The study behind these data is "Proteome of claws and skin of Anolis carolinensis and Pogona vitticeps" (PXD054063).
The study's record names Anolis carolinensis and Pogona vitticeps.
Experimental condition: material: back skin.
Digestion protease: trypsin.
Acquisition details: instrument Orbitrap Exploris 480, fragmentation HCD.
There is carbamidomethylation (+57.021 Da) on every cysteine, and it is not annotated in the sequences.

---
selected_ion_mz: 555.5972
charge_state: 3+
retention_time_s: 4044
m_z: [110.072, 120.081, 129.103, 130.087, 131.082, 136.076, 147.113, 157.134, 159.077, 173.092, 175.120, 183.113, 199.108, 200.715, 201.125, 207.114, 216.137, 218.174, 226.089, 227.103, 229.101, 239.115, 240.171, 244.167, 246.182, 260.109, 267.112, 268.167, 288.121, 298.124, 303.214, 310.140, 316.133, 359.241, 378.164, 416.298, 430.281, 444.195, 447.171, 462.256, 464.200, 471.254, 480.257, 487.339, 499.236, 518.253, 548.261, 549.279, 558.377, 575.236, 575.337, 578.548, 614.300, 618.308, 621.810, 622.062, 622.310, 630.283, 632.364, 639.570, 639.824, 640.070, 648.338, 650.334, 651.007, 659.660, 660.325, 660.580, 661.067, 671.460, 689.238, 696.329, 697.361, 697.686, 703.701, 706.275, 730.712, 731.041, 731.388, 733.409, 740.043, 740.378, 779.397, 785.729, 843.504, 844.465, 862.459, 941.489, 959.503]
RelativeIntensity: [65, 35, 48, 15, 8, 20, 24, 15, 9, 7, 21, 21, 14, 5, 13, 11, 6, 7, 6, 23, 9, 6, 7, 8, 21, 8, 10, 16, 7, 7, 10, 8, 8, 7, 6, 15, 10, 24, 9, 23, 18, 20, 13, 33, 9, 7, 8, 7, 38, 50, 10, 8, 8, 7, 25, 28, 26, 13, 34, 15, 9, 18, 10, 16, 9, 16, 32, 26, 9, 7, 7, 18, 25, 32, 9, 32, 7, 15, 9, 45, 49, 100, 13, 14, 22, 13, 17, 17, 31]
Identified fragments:
147.113 → y1 +K
246.182 → y2 +V
462.256 → y4 +SE
575.337 → y5 +L
632.364 → y6 +G
733.409 → y7 +T
862.459 → y8 +E
959.503 → y9 +P
480.257 → y9++
229.101 → b2 +MP
316.133 → b3 +S
447.171 → b4 +M
575.236 → b5 +Q
706.275 → b6 +M
129.103 → y1-H2O
130.087 → y1-NH3
941.489 → y9-H2O
471.254 → y9-H2O++
298.124 → b3-H2O
689.238 → b6-NH3
288.121 → internal ETG
444.195 → internal PSMQ
Interpretation: MPSMQMPETGLSEVK
Assignment confidence: confident, 99%
Precursor error: +4.7 ppm
Cleavages seen: 12 of 14
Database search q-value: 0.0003
Source protein: Heat shock protein beta-6 (HSPB6, A0A6J0VBQ9)
Residues: 54-68
Residues the ladder does not order: M1-P2, S12-E13